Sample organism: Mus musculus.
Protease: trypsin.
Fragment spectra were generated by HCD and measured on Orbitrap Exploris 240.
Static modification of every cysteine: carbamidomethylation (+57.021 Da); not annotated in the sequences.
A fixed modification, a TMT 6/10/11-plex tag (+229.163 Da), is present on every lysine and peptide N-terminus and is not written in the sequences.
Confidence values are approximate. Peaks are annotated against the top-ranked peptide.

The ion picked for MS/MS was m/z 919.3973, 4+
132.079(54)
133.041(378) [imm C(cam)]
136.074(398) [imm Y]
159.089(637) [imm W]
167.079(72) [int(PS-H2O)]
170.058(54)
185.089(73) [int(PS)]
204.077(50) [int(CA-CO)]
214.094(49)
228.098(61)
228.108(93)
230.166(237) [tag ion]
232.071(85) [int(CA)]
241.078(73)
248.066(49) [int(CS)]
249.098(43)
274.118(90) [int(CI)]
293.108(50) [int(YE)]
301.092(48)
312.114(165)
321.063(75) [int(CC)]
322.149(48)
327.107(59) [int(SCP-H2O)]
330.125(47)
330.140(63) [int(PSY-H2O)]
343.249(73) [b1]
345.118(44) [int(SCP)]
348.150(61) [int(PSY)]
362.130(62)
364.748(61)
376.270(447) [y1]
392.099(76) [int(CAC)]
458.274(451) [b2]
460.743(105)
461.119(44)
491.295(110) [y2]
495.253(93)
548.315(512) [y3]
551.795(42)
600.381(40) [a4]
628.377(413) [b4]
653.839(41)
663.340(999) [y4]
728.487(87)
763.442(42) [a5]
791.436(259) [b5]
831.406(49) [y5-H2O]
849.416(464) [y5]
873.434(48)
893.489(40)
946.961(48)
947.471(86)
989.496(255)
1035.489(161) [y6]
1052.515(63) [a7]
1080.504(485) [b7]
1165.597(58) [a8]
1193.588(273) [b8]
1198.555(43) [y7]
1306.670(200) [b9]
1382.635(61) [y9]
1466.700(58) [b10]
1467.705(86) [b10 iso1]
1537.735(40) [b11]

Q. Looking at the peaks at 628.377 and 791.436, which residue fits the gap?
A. Here the gap is 163.059, a match for tyrosine (Y) with its residue mass of 163.063.

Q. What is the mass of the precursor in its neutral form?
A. It comes to 3673.560 Da, via (m/z − 1.00728) × 4.

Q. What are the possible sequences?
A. LDGLYECILCACCSTSCPSYWWN[Deamidated]GDK
How sure: 0.99
Also possible: none in contention

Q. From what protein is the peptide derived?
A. Succinate dehydrogenase [ubiquinone] iron-sulfur subunit, mitochondrial (Sdhb, Q9CQA3), residues 182 to 207.

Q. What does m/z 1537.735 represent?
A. mz=1537.735; ion=b11; description=the first 11 residues (LDGLYECILCA), charge 1+

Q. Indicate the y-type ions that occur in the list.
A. y1, y2, y3, y4, y5, y6, y7 and y9.